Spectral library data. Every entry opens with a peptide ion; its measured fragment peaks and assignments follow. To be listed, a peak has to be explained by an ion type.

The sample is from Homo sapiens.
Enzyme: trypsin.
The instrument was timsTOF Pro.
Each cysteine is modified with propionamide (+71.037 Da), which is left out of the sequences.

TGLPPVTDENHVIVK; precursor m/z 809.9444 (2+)
294.179  2 PPV internal
359.269  2 y3
369.215  2 b4
510.257  4 PPVTD internal
565.335  4 b6
595.391  1 y5
625.840  11 y11^2+
639.298  1 PPVTDE internal
665.367  2 y12-H2O^2+
674.368  100 y12^2+
709.438  1 y6
730.910  2 y13^2+
838.476  4 y7
953.499  4 y8
1054.546  5 y9
1153.611  1 y10
1250.672  14 y11
1347.718  3 y12
ID confidence: very strong

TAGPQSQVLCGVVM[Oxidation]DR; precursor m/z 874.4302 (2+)
437.181  31 y3
437.216  15 b5-H2O
441.210  22 PQSQ internal
455.226  37 b5
524.244  21 b6-H2O
525.231  8 b6-NH3
536.252  51 y4
542.255  17 b6
628.344  14 y6-CH4SO
635.321  14 y5
652.304  10 b7-H2O
670.315  25 b7
692.342  92 y6
751.369  23 b8-H2O
752.368  39 b8-NH3
759.872  48 y13^2+
769.384  50 b8
788.384  93 y14^2+
865.921  18 precursor-NH3^2+
866.391  100 y7
882.466  24 b9
979.471  78 y8
1056.508  10 b10
1057.511  13 b10 isotope
1078.535  72 y9
1206.599  15 y10
1293.621  36 y11
ID confidence: very strong